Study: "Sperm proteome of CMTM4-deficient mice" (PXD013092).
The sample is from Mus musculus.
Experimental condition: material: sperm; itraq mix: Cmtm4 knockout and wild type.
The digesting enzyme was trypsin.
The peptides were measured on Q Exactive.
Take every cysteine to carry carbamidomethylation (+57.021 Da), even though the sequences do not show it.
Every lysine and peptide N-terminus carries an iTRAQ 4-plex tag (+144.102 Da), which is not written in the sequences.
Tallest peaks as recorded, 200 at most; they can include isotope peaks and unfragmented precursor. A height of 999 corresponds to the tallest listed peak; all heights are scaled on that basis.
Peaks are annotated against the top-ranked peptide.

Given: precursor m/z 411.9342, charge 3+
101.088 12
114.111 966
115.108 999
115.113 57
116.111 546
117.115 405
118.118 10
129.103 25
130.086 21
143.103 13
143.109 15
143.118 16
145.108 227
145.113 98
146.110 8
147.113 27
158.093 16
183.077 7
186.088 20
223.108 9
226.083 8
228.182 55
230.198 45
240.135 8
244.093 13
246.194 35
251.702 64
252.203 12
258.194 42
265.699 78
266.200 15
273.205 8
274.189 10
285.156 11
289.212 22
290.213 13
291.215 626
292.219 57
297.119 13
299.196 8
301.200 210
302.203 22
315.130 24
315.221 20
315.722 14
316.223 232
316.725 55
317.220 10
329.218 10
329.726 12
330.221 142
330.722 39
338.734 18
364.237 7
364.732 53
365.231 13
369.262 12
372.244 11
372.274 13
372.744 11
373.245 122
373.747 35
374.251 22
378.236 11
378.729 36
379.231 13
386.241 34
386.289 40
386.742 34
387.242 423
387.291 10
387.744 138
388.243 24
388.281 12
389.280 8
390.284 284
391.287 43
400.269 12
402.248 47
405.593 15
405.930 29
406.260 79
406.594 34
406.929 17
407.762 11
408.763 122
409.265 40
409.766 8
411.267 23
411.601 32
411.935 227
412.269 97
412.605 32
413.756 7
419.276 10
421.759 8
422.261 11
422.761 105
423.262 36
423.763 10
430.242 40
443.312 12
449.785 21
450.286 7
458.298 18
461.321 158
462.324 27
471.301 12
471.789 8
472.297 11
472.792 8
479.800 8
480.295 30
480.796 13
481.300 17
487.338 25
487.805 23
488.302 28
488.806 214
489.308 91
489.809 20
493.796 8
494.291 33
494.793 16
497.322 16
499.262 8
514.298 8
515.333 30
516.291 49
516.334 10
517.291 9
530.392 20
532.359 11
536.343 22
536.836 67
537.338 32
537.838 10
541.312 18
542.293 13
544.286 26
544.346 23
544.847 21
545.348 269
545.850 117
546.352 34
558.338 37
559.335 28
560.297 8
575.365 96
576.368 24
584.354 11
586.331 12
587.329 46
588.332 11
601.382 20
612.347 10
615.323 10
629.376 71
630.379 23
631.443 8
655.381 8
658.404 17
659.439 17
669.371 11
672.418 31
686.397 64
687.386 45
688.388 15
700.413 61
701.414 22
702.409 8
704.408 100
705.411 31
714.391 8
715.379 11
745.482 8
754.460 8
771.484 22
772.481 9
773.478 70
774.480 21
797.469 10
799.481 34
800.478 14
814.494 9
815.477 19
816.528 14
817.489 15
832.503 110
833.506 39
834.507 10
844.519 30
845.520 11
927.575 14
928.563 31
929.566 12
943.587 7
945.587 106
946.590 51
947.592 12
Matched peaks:
291.215  y1 +K
390.284  y2 +V
461.321  y3 +A
575.365  y4 +N
704.408  y5 +E
488.806  y6(2+) +K
258.194  b1 +I
530.392  b2 +K
265.699  b2(2+)
659.439  b3 +E
330.221  b3(2+)
773.478  b4 +N
387.242  b4(2+)
844.519  b5 +A
422.761  b5(2+)
943.587  b6 +V
472.297  b6(2+)
273.205  y1-18
274.189  y1-17
372.274  y2-18
443.312  y3-18
558.338  y4-17
686.397  y5-18
687.386  y5-17
479.800  y6-18(2+)
480.295  y6-17(2+)
378.236  b4-18(2+)
378.729  b4-17(2+)
413.756  b5-18(2+)
230.198  a1
631.443  a3
745.482  a4
405.930  parent-18(3+)
406.260  parent-17(3+)
411.935  parent(3+)
158.093  internal-NA-28
186.088  internal-NA
226.083  internal-EN-18
244.093  internal-EN
285.156  internal-NAV
297.119  internal-ENA-18
315.130  internal-ENA
374.251  internal-KE-28
402.248  internal-KE
516.291  internal-KEN
587.329  internal-KENA
145.108  tag ion
114.111  reporter ion
115.108  reporter ion
115.113  reporter ion
116.111  reporter ion
117.115  reporter ion
118.118  reporter ion+i
146.110  tag ion+i
266.200  b2(2+)+i
292.219  y1+i
330.722  b3(2+)+i
379.231  b4-17(2+)+i
387.744  b4(2+)+i
388.243  b4(2+)+2i
391.287  y2+i
406.594  parent-17(3+)+i
406.929  parent-17(3+)+2i
412.269  parent(3+)+i
412.605  parent(3+)+2i
423.262  b5(2+)+i
423.763  b5(2+)+2i
462.324  y3+i
480.796  y6-17(2+)+i
489.308  y6(2+)+i
489.809  y6(2+)+2i
517.291  internal-KEN+i
576.368  y4+i
588.332  internal-KENA+i
688.388  y5-17+i
705.411  y5+i
774.480  b4+i
845.520  b5+i
Proposed peptides: {"IKENAVK": 0.99}
Modifications: only the fixed ones | Formula: C47[13C]9H100N13[15N]3O14 | Theoretical neutral mass: 1232.7818 Da | Mass error: -0.8 ppm | Bond coverage: 6 of 6 | Protein match: Aldo-keto reductase family 1 member B7 (Akr1b7, P21300) | Protein positions: 63-69 | Organism: Mus musculus | Observed mass: 1232.781 Da